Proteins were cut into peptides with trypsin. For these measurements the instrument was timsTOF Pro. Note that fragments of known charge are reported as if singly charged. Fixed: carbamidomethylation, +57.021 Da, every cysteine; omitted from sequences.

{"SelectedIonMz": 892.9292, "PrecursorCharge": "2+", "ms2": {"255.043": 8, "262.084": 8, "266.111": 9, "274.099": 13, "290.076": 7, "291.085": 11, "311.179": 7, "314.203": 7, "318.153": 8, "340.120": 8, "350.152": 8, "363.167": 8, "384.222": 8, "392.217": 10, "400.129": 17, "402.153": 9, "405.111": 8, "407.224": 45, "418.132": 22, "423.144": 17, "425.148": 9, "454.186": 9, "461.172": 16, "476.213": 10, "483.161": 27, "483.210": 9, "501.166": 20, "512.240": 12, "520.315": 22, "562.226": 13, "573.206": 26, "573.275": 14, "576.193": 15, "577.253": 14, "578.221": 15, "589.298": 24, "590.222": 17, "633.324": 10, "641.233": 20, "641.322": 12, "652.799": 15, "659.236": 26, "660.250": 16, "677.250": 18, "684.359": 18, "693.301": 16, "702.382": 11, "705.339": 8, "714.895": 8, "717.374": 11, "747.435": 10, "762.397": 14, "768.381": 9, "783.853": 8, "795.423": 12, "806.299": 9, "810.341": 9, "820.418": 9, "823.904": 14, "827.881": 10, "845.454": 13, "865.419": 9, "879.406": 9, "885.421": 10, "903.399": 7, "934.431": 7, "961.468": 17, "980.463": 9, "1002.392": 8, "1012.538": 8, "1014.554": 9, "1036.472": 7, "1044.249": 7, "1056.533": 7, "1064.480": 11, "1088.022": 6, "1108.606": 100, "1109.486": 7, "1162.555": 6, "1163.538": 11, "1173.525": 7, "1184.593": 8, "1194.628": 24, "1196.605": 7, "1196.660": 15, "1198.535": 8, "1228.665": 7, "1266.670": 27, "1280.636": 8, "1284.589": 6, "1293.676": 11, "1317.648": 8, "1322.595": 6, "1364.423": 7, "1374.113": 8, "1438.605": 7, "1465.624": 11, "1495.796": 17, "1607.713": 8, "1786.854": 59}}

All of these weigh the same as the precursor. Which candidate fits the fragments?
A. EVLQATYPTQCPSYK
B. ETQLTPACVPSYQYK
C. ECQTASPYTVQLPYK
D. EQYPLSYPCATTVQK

C; ECQTASPYTVQLPYK.

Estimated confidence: confident
Identified fragments: 262.08 (a(2)) | 290.08 (b(2)) | 400.13 (b(3)-18) | 407.22 (y(3)) | 418.13 (b(3)) | 501.17 (b(4)-18) | 520.32 (y(4)) | 562.23 (a(5)) | 573.21 (b(5)-17) | 589.30 (int(PYTVQ)) | 590.22 (b(5)) | 659.24 (b(6)-18) | 677.25 (b(6)) | 684.36 (y(12)^2) | 702.38 (int(PYTVQL)) | 747.44 (y(6)) | 1108.61 (y(9)) | 1266.67 (y(11)) | 1495.80 (y(13))